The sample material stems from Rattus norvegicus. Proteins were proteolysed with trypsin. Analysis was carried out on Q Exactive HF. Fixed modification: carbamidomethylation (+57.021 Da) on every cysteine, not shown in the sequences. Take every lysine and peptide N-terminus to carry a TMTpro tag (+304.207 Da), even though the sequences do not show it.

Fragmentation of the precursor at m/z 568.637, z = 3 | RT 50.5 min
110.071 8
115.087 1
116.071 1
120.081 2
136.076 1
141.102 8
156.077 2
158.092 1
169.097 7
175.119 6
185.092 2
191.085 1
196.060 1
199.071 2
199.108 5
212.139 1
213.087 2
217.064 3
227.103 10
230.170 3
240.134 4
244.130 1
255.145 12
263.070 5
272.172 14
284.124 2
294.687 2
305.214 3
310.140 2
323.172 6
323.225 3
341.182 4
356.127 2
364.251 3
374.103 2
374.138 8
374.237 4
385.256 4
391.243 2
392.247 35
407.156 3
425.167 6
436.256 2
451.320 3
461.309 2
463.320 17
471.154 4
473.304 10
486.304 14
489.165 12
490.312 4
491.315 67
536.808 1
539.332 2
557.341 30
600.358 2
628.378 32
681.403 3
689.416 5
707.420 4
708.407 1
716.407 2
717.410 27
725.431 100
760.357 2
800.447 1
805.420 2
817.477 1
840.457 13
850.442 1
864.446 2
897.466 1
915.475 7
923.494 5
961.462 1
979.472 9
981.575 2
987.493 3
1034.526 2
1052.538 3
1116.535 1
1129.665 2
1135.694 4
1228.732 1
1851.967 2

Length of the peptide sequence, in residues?
The peptide has 13 residues.

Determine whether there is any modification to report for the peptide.
Yes: oxidation on M5.

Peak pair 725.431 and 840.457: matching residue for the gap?
Here the gap is 115.026, a match for aspartate (D) with its residue mass of 115.027.

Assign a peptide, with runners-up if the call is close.
SVPEM[+15.9949]DPAATIPR
Conf.: 0.99

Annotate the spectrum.
725.431  y7
491.315  b2
392.247  b1
628.378  y6
557.341  y5
717.410  b4
463.320  a2
272.172  y2
486.304  y4
840.457  y8
489.165  int. PEM[+15.9949]D
255.145  y2-NH3
227.103  int. PE
473.304  b2-H2O
979.472  b6
374.138  int. PEM[+15.9949]
141.102  int. PA-CO
169.097  int. PA
915.475  b6-CH4SO
175.119  y1
199.108  int. PE-CO
689.416  a4
923.494  y9-CH4SO
263.070  int. M[+15.9949]D
385.256  y3
240.134  int. PAA
341.182  int. PAAT
707.420  y7-H2O
305.214  cleaved tag
1052.538  y10-CH4SO
364.251  a1
987.493  y9
864.446  b5
213.087  int. DP
539.332  y5-H2O
185.092  int. DP-CO
356.127  int. PEM[+15.9949]-H2O
284.124  int. DPA
708.407  y7-NH3
961.462  b6-H2O
1116.535  y10
158.092  y1-NH3
800.447  b5-CH4SO
244.130  int. AAT

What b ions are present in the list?
b1, b2, b4, b5 and b6.

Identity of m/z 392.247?
Ion: b1. m/z: 392.247. Corresponds to the first residue (S), charge 1+.